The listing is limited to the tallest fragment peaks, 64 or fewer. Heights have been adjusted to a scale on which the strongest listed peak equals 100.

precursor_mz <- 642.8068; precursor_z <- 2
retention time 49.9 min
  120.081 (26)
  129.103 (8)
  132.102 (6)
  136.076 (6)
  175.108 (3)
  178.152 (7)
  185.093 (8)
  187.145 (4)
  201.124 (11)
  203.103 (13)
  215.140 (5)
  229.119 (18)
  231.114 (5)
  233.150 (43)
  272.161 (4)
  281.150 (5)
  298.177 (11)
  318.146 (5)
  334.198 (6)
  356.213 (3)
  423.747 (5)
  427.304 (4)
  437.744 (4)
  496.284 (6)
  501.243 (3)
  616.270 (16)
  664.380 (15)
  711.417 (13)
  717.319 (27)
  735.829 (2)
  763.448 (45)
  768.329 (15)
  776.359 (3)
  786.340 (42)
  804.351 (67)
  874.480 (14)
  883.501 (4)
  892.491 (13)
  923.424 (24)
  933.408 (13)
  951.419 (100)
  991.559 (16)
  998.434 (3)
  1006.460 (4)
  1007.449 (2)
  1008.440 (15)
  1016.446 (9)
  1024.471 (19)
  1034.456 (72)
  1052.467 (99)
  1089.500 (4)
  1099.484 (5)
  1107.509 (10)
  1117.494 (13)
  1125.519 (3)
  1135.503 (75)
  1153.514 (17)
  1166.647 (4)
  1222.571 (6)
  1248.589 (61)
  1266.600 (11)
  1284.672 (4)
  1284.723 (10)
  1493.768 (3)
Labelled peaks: imm(F) = 120.08, y1 = 132.10, int. TT-CO = 175.11, int. TT-H2O = 185.09, int. TT = 203.10, y2-H2O = 215.14, y2 = 233.15, y3 = 334.20, b4 = 501.24, b5 = 616.27, b6 = 717.32, a7 = 776.36, b7-H2O = 786.34, b7 = 804.35, a8 = 923.42, b8-H2O = 933.41, b8 = 951.42, a9 = 1024.47, b9-H2O = 1034.46, b9 = 1052.47, a10 = 1125.52, b10-H2O = 1135.50, b10 = 1153.51
What it could be:
- RESQDTSFTTL (99%)
PTMs: none; Bond coverage: 7 of 10; Order taken from the database: R1-Q4

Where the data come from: In terms of species, the sample is from Homo sapiens. Conditions of this sample: strain: ECN90 beta-cell line; material: pancreatic beta cells; treatment: interferon-alpha; fraction: odd HPLC fractions pool. The peptides were analyzed without enzymatic digestion. Spectra were acquired on Q Exactive HF.